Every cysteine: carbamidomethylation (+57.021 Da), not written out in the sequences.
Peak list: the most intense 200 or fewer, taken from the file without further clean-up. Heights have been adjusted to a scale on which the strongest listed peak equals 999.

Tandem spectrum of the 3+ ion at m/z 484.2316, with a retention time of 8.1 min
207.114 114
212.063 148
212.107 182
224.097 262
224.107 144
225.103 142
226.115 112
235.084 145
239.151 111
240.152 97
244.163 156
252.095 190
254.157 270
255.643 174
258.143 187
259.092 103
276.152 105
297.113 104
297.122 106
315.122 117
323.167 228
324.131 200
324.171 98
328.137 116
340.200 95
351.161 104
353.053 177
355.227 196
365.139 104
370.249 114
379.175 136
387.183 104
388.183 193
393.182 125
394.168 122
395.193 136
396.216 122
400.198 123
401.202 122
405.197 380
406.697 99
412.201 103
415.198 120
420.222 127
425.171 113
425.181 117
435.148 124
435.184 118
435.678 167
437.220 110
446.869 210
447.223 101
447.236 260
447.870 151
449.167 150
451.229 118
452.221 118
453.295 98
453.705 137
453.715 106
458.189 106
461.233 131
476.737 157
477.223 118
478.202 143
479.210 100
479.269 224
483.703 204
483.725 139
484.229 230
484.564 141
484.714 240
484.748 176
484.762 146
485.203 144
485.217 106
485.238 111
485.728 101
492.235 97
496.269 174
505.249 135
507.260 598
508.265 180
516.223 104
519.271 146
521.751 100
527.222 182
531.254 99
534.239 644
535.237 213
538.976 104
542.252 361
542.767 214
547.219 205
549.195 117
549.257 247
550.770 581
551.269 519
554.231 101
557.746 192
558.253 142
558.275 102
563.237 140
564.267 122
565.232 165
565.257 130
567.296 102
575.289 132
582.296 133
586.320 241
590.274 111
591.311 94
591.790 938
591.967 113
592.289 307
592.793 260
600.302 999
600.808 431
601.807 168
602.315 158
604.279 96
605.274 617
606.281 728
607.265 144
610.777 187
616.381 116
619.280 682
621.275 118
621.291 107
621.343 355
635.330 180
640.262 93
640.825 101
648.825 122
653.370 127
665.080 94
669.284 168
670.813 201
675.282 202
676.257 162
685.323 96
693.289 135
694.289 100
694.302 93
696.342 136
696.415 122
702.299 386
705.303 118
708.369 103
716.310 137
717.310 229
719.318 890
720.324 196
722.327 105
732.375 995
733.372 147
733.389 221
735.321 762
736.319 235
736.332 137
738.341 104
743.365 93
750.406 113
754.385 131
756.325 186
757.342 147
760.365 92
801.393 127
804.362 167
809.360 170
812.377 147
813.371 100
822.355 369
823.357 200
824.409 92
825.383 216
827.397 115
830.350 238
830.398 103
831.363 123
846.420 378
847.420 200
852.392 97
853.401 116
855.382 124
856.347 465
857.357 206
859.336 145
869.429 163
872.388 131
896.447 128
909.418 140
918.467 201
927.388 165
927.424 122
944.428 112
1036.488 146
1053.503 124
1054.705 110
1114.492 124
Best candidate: D[-18.0106]GPVRPQNAEEEK
Confidence in the match: 0.85
Modified residues: dehydration on D1; Theoretical neutral mass: 1449.6848 Da; Mass error: -8.2 ppm; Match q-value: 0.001; Taxon: Homo sapiens
Ion assignments: b3 at 252.095; y2-H2O at 258.143; y2 at 276.152; b4 at 351.161; y3-H2O at 387.183; y3 at 405.197; b8-NH3 2+ at 415.198; a5 at 479.269; b5 at 507.260; b5 13C at 508.265; y4-H2O at 516.223; y4 at 534.239; y9-NH3 2+ at 542.252; y9 2+ at 550.770; y9 2+ 13C at 551.269; y10-NH3 2+ at 591.790; y10-NH3 2+ 13C at 592.289; y10-NH3 2+ 13C2 at 592.793; y10 2+ at 600.302; y10 2+ 13C at 600.808; y5 at 605.274; y11 2+ at 648.825; PQNAEE internal at 669.284; y6-NH3 at 702.299; y6 at 719.318; y6 13C at 720.324; b7 at 732.375; b7 13C at 733.372; y7-NH3 at 830.350; b8 at 846.420; b8 13C at 847.420; y8 at 944.428

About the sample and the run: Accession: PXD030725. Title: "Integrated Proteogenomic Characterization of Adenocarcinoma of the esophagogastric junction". In terms of species, the sample is from Homo sapiens. Conditions of this sample: material: esophagogastric junction tissue. Cleaved with trypsin. These spectra were measured on autoflex.